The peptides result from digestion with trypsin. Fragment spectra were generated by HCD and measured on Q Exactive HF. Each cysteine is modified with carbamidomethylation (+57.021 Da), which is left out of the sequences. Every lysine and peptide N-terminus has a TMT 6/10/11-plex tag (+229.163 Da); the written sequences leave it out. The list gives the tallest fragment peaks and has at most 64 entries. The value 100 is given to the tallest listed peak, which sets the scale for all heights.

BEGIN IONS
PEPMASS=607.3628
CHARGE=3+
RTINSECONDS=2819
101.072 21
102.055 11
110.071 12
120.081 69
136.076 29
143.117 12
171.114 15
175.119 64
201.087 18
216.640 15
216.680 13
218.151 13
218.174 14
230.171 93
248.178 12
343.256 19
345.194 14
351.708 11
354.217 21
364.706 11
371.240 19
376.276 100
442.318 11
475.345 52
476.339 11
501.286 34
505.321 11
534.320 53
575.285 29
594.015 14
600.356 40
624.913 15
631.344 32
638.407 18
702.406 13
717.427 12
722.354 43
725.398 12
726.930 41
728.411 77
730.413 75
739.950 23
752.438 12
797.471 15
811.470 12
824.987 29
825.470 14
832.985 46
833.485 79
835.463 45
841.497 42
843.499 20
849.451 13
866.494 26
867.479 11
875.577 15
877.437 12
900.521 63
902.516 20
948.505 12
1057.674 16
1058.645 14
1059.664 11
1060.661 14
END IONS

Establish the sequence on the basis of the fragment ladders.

Neutral mass 1819.067 Da (precursor m/z 607.3628, 3+).

y ions in order from the C-terminus, measured from water plus a proton (19.018):
y1 376.276: +357.258 = K(+229.16)
y2 475.345: +99.069 = V
y3 638.407: +163.062 = Y
y5 866.494: +228.087 = possibly M + P, or N + N (order not shown)
MH+ exceeds the last y ion by 953.58, corresponding to unidentified residues

The b ions, taken from the N-terminus, build up from a proton (1.007):
b? 501.286: +500.279 = possibly D + R, after taking off the terminal +229.16 (order not shown)
b? 600.356: +99.070 = V
b? 728.411: +128.055 = Q
b? 841.497: +113.086 = L/I

The complement of y 866.494 lies 113.09 from b 841.497: L/I

What the steps support is [500.279]VQLL[228.087]YVK; they leave the rest open. I and L are not distinguished.

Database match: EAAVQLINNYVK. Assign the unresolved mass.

The gap of 500.279 is (+229.16)-EAA, calculated 500.280.
The gap of 228.087 is NN, calculated 228.086.
Peptide mass: 1819.061 Da (calculated).

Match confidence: very strong, 99%
Peak assignments: y1 (376.276), intact tag (230.171), b5 (728.411), y2 (475.345), b6 (841.497), b4 (600.356), b3 (501.286), imm Y (136.076), y5 (866.494), imm Q (101.072), y3 (638.407), imm E (102.055)